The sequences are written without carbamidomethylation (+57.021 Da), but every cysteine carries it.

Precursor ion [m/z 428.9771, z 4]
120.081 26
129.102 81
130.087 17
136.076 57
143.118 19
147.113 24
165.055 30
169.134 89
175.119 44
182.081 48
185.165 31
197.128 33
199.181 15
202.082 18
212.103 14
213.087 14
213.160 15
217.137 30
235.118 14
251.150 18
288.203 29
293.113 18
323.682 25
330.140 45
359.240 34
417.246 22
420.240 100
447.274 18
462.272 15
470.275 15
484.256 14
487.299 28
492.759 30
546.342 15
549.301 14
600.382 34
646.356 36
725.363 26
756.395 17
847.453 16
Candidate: LMEELIHSEEQVKK (confidence 90%)
Mods: none
Chemical formula: C74H125N19O25S
Theoretical neutral mass: 1711.8815 Da
Precursor mass error: -1.3 ppm
Matched intensity: 18%
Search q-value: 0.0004
Source protein: Uncharacterized protein (NEMVEDRAFT_v1g42342, A7SJS7)
Species: Nematostella vectensis
Residues the ladder does not order: L1-L5, S8-K13
Marked peaks:
ion	m/z
y1	147.113
y7	847.453
y8^2+	492.759
y9^2+	549.301
y1-H2O	129.102
y1-NH3	130.087
a2	217.137

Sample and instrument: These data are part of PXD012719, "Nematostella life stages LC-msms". This one is from Nematostella vectensis. Digestion: trypsin. Fragmentation was carried out by HCD, with Q Exactive as the instrument.